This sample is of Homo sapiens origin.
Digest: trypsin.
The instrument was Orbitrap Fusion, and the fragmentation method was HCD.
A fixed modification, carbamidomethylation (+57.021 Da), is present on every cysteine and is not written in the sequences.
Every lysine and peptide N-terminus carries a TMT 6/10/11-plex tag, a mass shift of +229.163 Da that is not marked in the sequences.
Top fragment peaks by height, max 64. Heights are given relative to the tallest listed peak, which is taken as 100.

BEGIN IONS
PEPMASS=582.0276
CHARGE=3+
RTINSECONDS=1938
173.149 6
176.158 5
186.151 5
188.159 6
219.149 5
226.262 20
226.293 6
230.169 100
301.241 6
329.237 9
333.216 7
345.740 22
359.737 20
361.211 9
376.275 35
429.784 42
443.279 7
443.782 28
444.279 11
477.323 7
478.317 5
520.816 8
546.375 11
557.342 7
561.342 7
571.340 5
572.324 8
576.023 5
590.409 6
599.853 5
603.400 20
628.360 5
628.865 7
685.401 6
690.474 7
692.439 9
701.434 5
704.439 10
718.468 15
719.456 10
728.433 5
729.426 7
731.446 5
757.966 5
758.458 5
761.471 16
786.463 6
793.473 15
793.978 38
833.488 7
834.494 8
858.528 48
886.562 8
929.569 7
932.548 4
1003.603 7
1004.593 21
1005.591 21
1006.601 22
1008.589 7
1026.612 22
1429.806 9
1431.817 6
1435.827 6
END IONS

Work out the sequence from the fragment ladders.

Converting the precursor at m/z 582.0276 (3+) to neutral mass gives 1743.061 Da.

y series, read from the C-terminus, starting from water plus a proton (19.018):
y1 376.275: +357.257 = K(+229.16)
y3 546.375: +170.100 = a gap that may be A + V, or G + L/I (this step gives no order)
y4 603.400: +57.025 = G
y5 704.439: +101.039 = T
y6 761.471: +57.032 = G
y7 858.528: +97.057 = P
y8 929.569: +71.041 = A
y9 1026.612: +97.043 = P
Going from the last y ion to the whole peptide (MH+): 717.46 = a gap that may be K(+229.16) + M, after taking off the terminal +229.16 (this step gives no order)

b ladder (N-terminus first), start = proton (1.007):
b1 361.211: +360.204 = M with the terminal +229.16
b2 718.468: +357.257 = K(+229.16)
b4 886.562: +168.094 = a gap that may be A + P (this step gives no order)

So far the sequence reads MKPAPGTG[170.100]K, with masses in place of the unread parts.

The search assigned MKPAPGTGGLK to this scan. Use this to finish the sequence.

Gap 170.100 -> GL (170.106)
Its calculated mass is 1743.069 Da, and the precursor gives 1743.061.

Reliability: firm, 99%
Identified fragments: cleaved tag (230.17), a1 (333.22), b2++ (359.74), b1 (361.21), y1 (376.28), b4++ (443.78), b6++ (520.82), y3 (546.38), b7++ (571.34), precursor-H2O+++ (576.02), b8++ (599.85), y4 (603.40), b9++ (628.36), b9++ iso1 (628.87), a2 (690.47), y10++ (692.44), b2-NH3 (701.43), y5 (704.44), b2 (718.47), y6 (761.47), y7 (858.53), b4 (886.56), y8 (929.57), y9-H2O (1008.59), y9 (1026.61)